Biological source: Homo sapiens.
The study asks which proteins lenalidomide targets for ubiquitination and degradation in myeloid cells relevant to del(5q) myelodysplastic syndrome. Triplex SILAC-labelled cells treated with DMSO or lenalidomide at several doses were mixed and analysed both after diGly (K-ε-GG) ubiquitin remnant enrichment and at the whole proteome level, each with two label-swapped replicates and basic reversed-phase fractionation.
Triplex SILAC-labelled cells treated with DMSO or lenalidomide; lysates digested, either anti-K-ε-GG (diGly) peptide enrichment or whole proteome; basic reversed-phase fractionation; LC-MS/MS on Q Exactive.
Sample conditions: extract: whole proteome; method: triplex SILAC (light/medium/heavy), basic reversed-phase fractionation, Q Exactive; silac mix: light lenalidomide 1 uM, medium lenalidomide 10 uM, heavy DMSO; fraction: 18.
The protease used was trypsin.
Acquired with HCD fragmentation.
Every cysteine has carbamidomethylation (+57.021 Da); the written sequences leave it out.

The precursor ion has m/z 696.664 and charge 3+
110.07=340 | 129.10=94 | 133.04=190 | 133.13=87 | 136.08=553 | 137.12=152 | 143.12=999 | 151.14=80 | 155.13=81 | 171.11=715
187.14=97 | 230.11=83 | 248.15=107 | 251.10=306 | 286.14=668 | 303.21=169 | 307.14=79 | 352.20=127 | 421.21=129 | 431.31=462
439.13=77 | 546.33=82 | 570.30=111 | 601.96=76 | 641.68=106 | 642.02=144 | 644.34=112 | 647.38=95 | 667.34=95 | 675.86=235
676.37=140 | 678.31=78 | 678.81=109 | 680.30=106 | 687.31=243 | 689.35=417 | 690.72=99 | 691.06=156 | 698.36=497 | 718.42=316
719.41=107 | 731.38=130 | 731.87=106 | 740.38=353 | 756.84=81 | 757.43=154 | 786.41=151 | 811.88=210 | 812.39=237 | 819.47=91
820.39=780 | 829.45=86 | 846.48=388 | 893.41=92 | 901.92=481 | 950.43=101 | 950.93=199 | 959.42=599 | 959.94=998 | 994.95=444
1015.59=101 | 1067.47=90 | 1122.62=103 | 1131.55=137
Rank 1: VADYCENNYIQATDKRK
Conf.: 99%
Calculated monoisotopic mass: 2086.9742 Da
Matched intensity: 55%
Backbone bonds with an ion: 13 of 16
From protein: Abl interactor 1 (ABI1, Q8IZP0)
Protein positions: 29-45
Species: Homo sapiens
Explained peaks: y2 = 303.21, y3 = 431.31, y4 = 546.33, y5 = 647.38, y6 = 718.42, y7 = 846.48, y9 = 1122.62, y11 2+ = 675.86, y12 2+ = 740.38, y13 2+ = 820.39, y14 2+ = 901.92, y16 2+ = 994.95, b2 = 171.11, b3 = 286.14, y1-H2O = 129.10, y7-NH3 = 829.45, y11-NH3 2+ = 667.34, y12-H2O 2+ = 731.38, y12-NH3 2+ = 731.87, y13-NH3 2+ = 811.88, y14-NH3 2+ = 893.41, y15-H2O 2+ = 950.43, y15-NH3 2+ = 950.93, a2 = 143.12, int(DYC) = 439.13, C(cam) immonium = 133.04, Y immonium = 136.08